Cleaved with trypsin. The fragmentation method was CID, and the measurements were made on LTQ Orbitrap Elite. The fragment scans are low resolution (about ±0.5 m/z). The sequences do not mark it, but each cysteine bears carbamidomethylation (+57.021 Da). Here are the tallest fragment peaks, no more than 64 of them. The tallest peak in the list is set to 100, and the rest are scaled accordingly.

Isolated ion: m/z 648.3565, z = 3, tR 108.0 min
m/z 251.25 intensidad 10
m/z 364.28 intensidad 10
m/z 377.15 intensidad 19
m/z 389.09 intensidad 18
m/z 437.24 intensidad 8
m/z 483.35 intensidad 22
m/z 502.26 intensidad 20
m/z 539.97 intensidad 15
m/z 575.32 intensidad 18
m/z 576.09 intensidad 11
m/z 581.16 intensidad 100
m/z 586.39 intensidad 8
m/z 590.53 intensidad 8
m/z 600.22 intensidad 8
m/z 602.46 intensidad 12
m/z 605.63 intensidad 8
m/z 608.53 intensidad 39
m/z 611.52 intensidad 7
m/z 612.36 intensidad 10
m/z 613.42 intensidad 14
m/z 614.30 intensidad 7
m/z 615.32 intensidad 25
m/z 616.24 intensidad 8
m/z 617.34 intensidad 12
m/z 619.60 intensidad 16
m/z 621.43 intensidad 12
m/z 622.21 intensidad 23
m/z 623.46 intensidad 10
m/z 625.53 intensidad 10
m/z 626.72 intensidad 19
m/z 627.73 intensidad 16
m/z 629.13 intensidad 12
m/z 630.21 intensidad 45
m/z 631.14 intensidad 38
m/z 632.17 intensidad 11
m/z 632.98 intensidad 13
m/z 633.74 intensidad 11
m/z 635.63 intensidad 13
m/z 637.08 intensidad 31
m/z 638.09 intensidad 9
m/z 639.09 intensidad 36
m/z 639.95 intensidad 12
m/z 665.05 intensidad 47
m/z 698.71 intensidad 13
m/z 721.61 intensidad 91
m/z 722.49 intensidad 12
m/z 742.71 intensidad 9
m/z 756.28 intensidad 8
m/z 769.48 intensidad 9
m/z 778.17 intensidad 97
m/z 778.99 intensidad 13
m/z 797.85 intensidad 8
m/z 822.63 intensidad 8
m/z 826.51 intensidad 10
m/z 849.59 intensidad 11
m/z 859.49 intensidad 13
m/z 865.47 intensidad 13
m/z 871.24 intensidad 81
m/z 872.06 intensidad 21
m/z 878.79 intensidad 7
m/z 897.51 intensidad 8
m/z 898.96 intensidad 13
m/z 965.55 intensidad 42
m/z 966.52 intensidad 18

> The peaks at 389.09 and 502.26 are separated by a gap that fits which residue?
gap=113.17; residue=leucine or isoleucine (L/I); residue mass=113.08

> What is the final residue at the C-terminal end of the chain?
It is lysine (K).

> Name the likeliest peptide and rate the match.
SDWLILHIPDAHLWVK
Confidence in the match: near certain, 99%
Other candidates: -

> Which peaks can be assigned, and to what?
y8 = 965.55, y8++ = 483.35, y9++ = 539.97, y10++ = 608.53, y11++ = 665.05, y12++ = 721.61, y13++ = 778.17, y14++ = 871.24, y14+++ = 581.16, y15+++ = 619.60, b3 = 389.09, b4 = 502.26, b5 = 615.32, b7 = 865.47, b13++ = 756.28, b14++ = 849.59, b15++ = 898.96, b5 isotope = 616.24, y8 isotope = 966.52

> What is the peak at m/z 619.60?
mz=619.60; ion=y15+++; description=the last 15 residues (DWLILHIPDAHLWVK), charge 3+

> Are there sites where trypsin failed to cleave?
None present.